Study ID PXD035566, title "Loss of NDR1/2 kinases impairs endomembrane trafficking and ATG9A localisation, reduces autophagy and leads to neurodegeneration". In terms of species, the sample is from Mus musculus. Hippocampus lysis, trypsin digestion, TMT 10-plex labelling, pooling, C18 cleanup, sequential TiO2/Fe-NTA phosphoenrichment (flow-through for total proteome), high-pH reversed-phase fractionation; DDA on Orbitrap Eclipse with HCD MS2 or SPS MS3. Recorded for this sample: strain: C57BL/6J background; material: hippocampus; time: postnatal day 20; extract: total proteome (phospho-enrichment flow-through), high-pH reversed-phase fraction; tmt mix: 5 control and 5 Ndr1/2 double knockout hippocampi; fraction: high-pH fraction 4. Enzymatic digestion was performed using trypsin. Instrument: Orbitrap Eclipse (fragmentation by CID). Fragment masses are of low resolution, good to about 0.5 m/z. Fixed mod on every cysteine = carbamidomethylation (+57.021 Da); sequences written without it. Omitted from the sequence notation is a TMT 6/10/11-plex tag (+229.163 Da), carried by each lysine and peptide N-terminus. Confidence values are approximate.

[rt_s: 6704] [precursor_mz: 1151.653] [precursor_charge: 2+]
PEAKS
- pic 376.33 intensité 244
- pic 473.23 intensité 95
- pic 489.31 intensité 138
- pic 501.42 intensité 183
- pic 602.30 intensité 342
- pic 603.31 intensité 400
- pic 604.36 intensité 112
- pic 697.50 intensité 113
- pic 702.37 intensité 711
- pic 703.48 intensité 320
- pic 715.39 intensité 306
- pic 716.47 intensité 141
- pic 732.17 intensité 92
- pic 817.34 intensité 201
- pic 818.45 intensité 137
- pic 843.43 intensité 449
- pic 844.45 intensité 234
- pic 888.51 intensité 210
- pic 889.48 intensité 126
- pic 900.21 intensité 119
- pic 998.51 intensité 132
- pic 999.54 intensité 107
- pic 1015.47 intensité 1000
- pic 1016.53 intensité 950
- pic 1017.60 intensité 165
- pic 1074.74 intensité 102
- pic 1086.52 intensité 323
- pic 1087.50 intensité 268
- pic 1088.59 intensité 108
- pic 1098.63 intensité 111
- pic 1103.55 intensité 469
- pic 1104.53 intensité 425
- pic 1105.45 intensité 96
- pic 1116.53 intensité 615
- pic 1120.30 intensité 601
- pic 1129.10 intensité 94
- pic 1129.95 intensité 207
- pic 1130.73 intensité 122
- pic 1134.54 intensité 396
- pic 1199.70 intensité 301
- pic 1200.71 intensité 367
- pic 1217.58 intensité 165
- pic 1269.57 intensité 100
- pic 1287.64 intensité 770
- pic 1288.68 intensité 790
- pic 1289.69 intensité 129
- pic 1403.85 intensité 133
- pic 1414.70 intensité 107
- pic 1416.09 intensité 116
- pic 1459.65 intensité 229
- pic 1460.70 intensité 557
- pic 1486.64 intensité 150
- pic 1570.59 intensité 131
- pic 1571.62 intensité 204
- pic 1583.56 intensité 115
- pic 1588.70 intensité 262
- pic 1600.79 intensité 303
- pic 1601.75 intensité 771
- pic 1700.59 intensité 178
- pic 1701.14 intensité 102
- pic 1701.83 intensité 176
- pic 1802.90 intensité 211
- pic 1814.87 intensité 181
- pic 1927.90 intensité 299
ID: GTLTLQGDALSQADVNLK (prob. 99%)
Modifications: only the fixed ones | Elemental formula: C94[13C]8H174N24[15N]2O33 | Calculated mass: 2301.2946 Da | Intensity explained: 54% | Cleavages seen: 14 of 17 | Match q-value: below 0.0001 | Source protein: Protein rogdi homolog (Rogdi, Q3TDK6) | Residues: 73-90 | Precursor neutral mass: 2301.291 Da
Fragment ions: [(376.33, "y1"), (473.23, "a3"), (489.31, "y2"), (501.42, "b3"), (602.30, "b4"), (603.31, "y3"), (604.36, "y3 13C"), (697.50, "b5-18"), (702.37, "y4"), (703.48, "y4 13C"), (715.39, "b5"), (716.47, "b5 13C"), (817.34, "y5"), (818.45, "y5 13C"), (843.43, "b6"), (844.45, "b6 13C"), (888.51, "y6"), (889.48, "y6 13C"), (998.51, "b8-17 or y7-18"), (1015.47, "b8"), (1016.53, "y7"), (1017.60, "y7 13C"), (1086.52, "b9"), (1087.50, "b9 13C"), (1103.55, "y8"), (1199.70, "b10"), (1269.57, "b11-17"), (1287.64, "y10"), (1414.70, "b12"), (1459.65, "y12"), (1600.79, "b14")]